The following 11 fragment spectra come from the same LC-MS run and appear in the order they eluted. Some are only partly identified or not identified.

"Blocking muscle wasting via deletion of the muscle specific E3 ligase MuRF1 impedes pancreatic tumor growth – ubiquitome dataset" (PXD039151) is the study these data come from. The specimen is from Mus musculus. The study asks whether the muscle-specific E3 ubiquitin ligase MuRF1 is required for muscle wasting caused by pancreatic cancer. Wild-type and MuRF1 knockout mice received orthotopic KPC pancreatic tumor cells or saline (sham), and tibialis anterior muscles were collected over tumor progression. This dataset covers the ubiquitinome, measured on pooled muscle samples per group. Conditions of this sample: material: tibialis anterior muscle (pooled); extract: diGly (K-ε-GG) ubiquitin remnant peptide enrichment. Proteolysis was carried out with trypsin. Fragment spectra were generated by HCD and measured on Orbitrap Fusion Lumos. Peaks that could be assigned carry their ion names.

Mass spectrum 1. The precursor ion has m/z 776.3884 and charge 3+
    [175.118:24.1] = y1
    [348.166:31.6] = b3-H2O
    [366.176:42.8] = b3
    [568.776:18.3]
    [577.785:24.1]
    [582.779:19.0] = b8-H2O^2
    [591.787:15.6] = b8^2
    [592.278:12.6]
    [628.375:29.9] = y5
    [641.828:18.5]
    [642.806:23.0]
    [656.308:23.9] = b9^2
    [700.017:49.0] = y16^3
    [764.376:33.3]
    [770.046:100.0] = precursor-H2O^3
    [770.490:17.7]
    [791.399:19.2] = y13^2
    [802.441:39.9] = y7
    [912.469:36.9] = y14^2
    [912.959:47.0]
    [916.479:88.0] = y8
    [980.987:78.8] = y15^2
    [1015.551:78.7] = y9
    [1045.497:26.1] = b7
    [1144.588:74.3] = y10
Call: EVHHK[+114.0429]NWHEVNSSPVKER as its M+1 isotope, high

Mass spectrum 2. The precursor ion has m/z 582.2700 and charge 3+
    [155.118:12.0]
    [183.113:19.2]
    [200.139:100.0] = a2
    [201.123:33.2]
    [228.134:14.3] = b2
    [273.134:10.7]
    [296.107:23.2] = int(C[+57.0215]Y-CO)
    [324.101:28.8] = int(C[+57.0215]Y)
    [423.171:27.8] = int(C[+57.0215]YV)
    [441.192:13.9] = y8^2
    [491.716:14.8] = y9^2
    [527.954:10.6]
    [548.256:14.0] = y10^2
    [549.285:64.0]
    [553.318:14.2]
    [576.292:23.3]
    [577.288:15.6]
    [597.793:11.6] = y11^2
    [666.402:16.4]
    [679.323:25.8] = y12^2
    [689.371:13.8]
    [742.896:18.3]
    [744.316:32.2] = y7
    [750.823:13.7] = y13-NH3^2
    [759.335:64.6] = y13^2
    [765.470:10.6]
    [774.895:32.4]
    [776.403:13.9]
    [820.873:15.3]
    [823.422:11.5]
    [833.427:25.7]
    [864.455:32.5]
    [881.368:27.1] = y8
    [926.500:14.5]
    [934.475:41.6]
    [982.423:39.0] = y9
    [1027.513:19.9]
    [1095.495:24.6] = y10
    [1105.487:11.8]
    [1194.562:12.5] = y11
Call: NIC[+57.0215]YVITHGDAKD[-18.0106]QE, very low or NIC[+57.0215]YVITHGD[-18.0106]AKDQE, very low or NIC[+57.0215]YVITHGDAKDQE[-18.0106], very low

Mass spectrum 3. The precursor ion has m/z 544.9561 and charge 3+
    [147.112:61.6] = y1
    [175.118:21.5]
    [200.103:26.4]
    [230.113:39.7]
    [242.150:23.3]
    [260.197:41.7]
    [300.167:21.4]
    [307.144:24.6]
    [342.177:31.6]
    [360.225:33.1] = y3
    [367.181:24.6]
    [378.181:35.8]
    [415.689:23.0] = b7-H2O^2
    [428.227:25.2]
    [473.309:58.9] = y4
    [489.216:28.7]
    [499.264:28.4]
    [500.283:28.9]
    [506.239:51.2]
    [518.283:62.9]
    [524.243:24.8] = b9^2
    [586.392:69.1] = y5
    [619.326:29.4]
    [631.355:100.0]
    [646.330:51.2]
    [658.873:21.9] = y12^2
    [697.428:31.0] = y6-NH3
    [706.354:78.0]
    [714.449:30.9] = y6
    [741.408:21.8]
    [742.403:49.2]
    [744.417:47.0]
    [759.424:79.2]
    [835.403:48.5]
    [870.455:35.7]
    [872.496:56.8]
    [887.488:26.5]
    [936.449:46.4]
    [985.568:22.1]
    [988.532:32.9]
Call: NW[+15.9949]HHGLSAQILNVK, very low

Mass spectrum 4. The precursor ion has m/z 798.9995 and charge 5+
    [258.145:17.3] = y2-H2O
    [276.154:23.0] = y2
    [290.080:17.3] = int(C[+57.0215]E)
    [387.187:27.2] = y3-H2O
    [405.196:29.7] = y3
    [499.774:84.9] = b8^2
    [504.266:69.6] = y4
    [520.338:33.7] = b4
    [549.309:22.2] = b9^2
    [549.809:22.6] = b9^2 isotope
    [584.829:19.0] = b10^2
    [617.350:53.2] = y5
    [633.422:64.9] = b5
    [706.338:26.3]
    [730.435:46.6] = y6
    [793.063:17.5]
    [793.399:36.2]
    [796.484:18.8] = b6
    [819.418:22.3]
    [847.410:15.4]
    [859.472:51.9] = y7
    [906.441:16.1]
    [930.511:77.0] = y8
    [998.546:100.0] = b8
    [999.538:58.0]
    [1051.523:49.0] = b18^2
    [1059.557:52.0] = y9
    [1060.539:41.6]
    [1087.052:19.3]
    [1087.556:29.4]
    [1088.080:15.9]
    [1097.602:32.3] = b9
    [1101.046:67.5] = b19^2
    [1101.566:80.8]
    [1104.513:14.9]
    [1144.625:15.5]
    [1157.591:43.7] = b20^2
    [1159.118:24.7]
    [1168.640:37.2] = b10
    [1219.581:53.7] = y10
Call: RHILIYSDVAQEDGGRYQVITNGGQC[+57.0215]EAELIVEEK as its M+1 isotope, fairly high or RHILIYSDVAQEDGGRYQVITN[+0.9840]GGQC[+57.0215]EAELIVEEK, very low

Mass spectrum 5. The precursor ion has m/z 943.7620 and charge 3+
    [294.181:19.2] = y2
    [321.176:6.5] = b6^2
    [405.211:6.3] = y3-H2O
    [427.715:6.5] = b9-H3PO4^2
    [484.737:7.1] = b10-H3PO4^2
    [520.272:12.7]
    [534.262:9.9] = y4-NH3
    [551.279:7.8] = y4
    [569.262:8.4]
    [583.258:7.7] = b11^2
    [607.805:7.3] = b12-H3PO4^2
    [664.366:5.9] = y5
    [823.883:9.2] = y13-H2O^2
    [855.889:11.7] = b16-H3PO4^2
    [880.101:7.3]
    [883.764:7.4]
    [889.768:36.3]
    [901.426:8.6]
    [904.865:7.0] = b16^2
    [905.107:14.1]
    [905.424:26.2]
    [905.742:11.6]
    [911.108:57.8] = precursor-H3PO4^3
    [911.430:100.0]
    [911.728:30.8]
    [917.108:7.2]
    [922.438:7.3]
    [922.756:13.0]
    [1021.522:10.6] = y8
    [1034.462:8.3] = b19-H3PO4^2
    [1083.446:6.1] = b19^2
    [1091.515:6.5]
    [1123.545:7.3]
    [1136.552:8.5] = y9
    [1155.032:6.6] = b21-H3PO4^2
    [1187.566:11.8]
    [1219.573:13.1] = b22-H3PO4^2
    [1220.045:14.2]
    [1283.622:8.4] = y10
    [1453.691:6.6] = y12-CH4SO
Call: RRAGAEGSS[+79.9663]NVFSM[+15.9949]FDQTQIQEFK, medium or RRAGAEGS[+79.9663]SNVFSM[+15.9949]FDQTQIQEFK, very low

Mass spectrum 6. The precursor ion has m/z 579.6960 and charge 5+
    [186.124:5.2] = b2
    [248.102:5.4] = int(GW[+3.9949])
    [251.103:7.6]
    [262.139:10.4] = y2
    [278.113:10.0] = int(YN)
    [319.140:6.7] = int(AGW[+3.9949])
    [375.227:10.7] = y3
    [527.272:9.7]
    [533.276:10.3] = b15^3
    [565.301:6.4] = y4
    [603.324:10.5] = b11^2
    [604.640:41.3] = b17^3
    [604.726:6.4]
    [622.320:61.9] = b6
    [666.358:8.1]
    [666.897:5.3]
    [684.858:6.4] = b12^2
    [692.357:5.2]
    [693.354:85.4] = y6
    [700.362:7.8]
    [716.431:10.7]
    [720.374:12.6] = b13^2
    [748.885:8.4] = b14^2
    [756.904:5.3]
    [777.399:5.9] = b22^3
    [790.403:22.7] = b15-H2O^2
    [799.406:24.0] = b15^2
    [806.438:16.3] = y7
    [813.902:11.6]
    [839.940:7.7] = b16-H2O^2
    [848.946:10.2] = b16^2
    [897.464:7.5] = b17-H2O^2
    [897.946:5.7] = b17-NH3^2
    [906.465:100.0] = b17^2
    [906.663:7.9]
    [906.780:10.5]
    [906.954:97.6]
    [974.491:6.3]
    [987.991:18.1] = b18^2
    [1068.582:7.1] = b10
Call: GKVEAHFSLVHYAGTVDYNIAGW[+3.9949]LDK, fairly high

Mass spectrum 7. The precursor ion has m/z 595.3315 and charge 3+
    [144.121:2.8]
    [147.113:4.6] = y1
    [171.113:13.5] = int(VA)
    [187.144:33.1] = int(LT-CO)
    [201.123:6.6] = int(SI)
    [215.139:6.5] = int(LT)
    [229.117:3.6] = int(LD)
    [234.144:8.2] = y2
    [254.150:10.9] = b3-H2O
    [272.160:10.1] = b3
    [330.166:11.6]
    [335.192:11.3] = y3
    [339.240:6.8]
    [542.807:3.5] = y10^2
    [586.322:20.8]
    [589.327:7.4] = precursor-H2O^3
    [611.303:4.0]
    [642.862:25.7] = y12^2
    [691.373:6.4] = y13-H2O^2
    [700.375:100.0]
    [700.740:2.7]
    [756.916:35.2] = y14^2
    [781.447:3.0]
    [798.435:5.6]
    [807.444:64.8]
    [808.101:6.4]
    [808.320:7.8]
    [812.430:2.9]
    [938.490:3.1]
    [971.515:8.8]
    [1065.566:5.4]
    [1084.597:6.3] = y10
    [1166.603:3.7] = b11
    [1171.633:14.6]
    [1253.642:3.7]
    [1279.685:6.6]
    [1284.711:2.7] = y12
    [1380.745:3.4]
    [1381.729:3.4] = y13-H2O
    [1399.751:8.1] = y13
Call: SALLDSIQN[-17.0265]LQVALTSK, very low or SALLDSIQ[-17.0265]NLQVALTSK, very low or SALLDSIQNLQ[-17.0265]VALTSK, very low

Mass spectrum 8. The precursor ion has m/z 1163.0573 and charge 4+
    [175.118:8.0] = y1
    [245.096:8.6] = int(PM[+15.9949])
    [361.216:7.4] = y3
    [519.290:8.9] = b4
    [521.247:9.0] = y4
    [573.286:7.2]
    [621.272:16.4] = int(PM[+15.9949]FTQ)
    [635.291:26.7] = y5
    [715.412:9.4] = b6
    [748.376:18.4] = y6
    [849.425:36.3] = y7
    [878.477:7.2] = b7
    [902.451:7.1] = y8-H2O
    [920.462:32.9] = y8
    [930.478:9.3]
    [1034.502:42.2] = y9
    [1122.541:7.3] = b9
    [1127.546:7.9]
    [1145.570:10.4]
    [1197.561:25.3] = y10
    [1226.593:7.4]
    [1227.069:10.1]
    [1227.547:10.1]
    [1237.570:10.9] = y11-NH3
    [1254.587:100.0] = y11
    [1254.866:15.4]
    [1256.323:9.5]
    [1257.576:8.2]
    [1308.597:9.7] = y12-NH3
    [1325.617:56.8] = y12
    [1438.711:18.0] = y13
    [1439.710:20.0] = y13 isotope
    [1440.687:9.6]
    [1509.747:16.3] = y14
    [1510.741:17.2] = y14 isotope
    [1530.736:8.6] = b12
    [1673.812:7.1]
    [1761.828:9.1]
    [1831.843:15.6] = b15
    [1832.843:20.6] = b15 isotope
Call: IYKNPVYEDFNFTEAPM[+15.9949]FTQPLVNTYAIAGYNATLNC[+57.0215]SVR as its M+1 isotope, very low or IYKNPVYEDFNFTEAPM[+15.9949]FTQPLVN[+0.9840]TYAIAGYNATLNC[+57.0215]SVR, very low or IYKNPVYEDFN[+0.9840]FTEAPM[+15.9949]FTQPLVNTYAIAGYNATLNC[+57.0215]SVR, very low or IYKNPVYEDFNFTEAPM[+15.9949]FTQ[+0.9840]PLVNTYAIAGYNATLNC[+57.0215]SVR, very low

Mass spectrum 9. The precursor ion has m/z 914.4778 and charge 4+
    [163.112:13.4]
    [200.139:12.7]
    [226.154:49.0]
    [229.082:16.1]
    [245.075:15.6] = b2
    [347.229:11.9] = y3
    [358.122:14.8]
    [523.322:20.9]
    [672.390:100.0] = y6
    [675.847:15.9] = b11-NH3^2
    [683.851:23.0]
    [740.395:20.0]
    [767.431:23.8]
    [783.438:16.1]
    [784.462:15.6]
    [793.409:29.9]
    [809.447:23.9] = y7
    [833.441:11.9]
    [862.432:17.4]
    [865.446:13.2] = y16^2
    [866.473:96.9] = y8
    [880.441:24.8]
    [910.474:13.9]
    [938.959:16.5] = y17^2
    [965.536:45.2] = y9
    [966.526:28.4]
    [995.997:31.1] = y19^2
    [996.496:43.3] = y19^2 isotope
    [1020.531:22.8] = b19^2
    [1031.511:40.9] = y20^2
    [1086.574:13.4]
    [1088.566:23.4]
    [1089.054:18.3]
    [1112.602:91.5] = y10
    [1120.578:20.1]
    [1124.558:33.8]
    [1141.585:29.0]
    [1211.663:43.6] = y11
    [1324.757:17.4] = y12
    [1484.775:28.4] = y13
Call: DEPK[+114.0429]PISPFKNLLAGGFGGMC[+57.0215]LVFVGHPLDTVK, medium or DEPKPISPFK[+114.0429]NLLAGGFGGMC[+57.0215]LVFVGHPLDTVK, very low

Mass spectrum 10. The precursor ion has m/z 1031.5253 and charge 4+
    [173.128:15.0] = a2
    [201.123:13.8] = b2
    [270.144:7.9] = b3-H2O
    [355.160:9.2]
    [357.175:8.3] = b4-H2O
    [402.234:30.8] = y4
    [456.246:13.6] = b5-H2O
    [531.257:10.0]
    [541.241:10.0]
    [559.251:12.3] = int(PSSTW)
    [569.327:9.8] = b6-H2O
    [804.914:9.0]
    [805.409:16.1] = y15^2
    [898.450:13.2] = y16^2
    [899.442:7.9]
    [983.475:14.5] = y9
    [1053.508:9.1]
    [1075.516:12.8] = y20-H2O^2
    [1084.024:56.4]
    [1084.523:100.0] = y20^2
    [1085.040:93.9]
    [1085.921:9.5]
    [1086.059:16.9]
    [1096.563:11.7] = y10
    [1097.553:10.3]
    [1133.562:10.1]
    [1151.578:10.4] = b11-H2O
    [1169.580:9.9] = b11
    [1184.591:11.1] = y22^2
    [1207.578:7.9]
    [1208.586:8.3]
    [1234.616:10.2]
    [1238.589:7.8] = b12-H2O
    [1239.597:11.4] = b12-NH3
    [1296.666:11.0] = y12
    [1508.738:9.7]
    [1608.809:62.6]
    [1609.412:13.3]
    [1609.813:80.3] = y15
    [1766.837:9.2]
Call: TVSSVLQSGFYSLSSLVTVPSSTWPSQ[+0.9840]TVIC[+57.0215]NVAHPASK, medium or TVSSVLQSGFYSLSSLVTVPSSTWPSQTVIC[+57.0215]NVAHPASK as its M+1 isotope, very low

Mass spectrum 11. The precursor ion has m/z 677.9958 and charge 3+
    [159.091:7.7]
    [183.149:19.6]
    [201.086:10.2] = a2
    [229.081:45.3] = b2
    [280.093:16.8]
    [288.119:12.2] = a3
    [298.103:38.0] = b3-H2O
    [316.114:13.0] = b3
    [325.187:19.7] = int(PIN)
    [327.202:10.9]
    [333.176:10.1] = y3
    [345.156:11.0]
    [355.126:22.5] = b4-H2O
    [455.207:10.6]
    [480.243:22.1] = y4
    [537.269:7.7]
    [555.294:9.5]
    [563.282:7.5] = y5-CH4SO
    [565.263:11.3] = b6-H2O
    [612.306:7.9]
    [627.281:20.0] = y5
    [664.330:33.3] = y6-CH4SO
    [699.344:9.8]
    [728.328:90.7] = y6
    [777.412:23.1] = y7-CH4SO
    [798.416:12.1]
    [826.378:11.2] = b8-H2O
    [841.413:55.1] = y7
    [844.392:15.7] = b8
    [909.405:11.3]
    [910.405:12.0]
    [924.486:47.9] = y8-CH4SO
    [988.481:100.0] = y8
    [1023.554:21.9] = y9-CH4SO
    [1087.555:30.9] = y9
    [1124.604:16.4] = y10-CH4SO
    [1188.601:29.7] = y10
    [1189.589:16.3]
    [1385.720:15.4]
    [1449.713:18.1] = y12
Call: [+27.9949]-EASGPINFTVFLTM[+15.9949]FGEK, fairly high